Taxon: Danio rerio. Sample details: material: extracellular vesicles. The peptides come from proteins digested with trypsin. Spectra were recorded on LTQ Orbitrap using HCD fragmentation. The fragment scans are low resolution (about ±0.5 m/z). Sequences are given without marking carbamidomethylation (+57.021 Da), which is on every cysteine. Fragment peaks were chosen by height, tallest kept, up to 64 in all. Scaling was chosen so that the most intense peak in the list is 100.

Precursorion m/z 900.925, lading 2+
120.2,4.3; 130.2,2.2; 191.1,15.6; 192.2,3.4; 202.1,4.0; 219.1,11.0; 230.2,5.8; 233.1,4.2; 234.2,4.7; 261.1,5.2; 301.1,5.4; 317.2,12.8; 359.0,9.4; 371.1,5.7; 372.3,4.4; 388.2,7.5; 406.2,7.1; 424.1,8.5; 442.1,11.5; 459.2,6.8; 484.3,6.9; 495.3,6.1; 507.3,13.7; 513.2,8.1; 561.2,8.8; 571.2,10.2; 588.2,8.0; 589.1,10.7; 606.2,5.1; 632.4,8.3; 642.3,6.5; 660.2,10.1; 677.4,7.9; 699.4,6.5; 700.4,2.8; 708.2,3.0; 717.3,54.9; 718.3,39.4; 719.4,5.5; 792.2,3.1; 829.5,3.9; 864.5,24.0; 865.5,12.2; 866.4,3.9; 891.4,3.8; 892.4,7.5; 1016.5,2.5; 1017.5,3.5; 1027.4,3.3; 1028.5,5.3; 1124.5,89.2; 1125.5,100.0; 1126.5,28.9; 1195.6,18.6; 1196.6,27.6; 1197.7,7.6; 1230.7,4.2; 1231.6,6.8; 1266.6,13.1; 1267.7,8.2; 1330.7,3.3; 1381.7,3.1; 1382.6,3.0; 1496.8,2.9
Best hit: AFSNDAAPYFPLTGDSK
Chance of being right: 99%
Mods: none; Theoretical neutral mass: 1799.8366 Da; Bonds covered: 11 of 16; Source protein: Apolipoprotein Bb, tandem duplicate 1 isoform X1 (apobb.1, A0A8M2B7H0); Protein positions: 952-968; Species: Danio rerio
Ions assigned: y2 234.2; y4 406.2; y5 507.3; y7 717.3; y8 864.5; y9 1027.4; y10 1124.5; y11 1195.6; y12 1266.6; y13 1381.7; b2 219.1; b6 606.2; b7 677.4; y4-H2O 388.2; y7-H2O 699.4; b2-NH3 202.1; b6-H2O 588.2; b6-NH3 589.1; b7-NH3 660.2; a2 191.1; Imm-F 120.2; y7-H2O iso1 700.4; y12 iso1 1267.7; y13 iso1 1382.6